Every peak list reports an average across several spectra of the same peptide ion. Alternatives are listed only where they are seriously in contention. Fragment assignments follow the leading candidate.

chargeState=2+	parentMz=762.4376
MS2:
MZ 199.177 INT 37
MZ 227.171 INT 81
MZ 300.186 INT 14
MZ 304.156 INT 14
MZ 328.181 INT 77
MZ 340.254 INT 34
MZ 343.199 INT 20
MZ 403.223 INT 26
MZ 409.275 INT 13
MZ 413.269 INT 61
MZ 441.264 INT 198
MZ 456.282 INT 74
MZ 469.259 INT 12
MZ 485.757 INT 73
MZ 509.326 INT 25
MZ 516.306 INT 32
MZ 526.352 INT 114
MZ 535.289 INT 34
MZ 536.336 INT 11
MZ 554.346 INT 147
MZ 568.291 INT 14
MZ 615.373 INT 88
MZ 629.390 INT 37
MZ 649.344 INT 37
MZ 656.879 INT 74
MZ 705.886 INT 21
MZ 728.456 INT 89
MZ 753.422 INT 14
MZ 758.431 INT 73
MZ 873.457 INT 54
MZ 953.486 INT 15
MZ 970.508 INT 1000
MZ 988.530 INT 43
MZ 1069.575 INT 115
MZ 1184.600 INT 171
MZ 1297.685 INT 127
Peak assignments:
  970.508 y8
  441.264 internal-LLDV
  1184.600 y10
  554.346 b5
  1297.685 y11
  1069.575 y9
  526.352 a5
  227.171 b2
  328.181 internal-LDV
  485.757 y8^2
  758.431 y6
  873.457 y7
  649.344 y11^2
  199.177 a2
  629.390 y5
  340.254 b3
  535.289 y9^2
  516.306 y4
  403.223 y3
  705.886 y12^2
  953.486 y8-NH3
  753.422 precursor-H2O^2
  304.156 y2
  568.291 internal-PDELL
  536.336 b5-H2O
Proposed peptide: ILLDVPDELLVER
Confidence: firm
Formula: C69H118N16O22 | Backbone bonds with an ion: 11 of 12 | From protein: Adenylate kinase, chloroplastic (ADK1, P43188) | Protein positions: 113-125 | Taxon: Zea mays | Residues whose order the peaks leave open: E12-R13

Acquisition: The biological material was derived from Zea mays. Precursor fragmentation: CID.